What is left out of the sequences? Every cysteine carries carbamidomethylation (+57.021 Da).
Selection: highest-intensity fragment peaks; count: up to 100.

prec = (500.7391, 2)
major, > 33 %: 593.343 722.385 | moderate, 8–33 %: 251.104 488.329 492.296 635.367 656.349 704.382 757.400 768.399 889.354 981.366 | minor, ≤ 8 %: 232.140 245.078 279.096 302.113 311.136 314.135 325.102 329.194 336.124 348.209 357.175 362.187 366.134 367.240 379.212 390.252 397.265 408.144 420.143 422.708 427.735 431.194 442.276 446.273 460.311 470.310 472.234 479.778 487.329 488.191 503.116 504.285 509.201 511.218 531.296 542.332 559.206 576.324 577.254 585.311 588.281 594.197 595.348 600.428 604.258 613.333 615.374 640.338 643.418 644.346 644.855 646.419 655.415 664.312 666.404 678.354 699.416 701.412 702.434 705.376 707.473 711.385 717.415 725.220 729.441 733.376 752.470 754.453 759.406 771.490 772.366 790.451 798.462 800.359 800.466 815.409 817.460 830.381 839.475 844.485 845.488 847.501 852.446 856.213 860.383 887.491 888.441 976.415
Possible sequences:
#1 DYETLFGR - 99%
Modifications: none; Precursor error: -2.5 ppm; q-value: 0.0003; Observed mass: 999.464 Da
Matched peaks: 232.140 = y2, 251.104 = a2, 279.096 = b2, 362.187 = y3-NH3, 379.212 = y3, 408.144 = b3, 492.296 = y4, 576.324 = y5-NH3, 593.343 = y5, 604.258 = b5-H2O, 704.382 = y6-H2O, 722.385 = y6

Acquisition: The sample derives from Phytophthora nicotianae. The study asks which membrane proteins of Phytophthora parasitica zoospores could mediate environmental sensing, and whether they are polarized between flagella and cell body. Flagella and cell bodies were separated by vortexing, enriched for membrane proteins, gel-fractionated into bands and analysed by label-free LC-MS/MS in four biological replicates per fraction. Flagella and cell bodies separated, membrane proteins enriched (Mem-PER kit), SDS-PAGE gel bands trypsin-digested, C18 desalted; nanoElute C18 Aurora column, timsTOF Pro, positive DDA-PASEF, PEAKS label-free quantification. Experimental condition: material: zoospore flagella membrane fraction; time: zoospore stage; medium: V8 liquid medium, then 2% water agar for 7 days, zoospores released in water; extract: membrane-enriched (Mem-PER), SDS-PAGE gel band in-gel tryptic digest. The peptides come from proteins digested with trypsin. Run on timsTOF Pro.